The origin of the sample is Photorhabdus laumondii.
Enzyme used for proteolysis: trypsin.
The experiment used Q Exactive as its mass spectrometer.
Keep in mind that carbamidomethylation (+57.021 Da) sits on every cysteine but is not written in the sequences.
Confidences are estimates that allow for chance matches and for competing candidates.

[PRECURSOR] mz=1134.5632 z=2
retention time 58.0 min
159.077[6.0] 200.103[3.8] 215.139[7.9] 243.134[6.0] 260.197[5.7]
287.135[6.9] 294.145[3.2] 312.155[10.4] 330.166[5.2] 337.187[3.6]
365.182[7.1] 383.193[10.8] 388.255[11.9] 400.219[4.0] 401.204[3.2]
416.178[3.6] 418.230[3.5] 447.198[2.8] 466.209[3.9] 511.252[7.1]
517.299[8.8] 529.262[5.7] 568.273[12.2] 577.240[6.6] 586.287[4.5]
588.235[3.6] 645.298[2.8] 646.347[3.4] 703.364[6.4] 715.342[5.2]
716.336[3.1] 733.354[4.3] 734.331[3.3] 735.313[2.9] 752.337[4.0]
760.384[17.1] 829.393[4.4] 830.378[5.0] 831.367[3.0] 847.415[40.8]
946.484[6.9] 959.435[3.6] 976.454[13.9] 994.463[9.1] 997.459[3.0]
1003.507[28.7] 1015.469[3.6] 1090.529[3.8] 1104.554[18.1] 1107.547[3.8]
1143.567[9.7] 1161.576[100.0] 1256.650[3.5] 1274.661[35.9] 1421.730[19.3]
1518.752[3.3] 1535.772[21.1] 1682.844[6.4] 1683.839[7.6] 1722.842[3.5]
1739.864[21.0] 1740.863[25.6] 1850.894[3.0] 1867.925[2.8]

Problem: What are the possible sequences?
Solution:
  ELSAQGFNFIGTGVSGGEEGALK: very high

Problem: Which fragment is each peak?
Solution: 260.197 -> y2, 388.255 -> y4, 517.299 -> y5, 646.347 -> y6, 703.364 -> y7, 760.384 -> y8, 946.484 -> y10, 1003.507 -> y11, 1104.554 -> y12, 1161.576 -> y13, 1274.661 -> y14, 1535.772 -> y16, 1682.844 -> y17, 1739.864 -> y18, 1867.925 -> y19, 243.134 -> b2, 330.166 -> b3, 401.204 -> b4, 529.262 -> b5, 586.287 -> b6, 733.354 -> b7, 994.463 -> b9, 1107.547 -> b10, 1143.567 -> y13-18, 1256.650 -> y14-18, 1518.752 -> y16-17, 1722.842 -> y18-17, 1850.894 -> y19-17, 312.155 -> b3-18, 383.193 -> b4-18, 511.252 -> b5-18, 568.273 -> b6-18, 715.342 -> b7-18, 829.393 -> b8-18, 976.454 -> b9-18, 1090.529 -> b10-17, 215.139 -> a2, 159.077 -> int SA, 200.103 -> int AQ, 287.135 -> int SAQ, 400.219 -> int LSAQ, 447.198 -> int QGFN, 466.209 -> int GFNF, 716.336 -> b7-18 iso1, 1683.839 -> y17 iso1, 1740.863 -> y18 iso1

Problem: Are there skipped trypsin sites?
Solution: None.

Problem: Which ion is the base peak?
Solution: The peak at m/z 1161.576 comes from y13, that is, the last 13 residues (GTGVSGGEEGALK), charge 1+.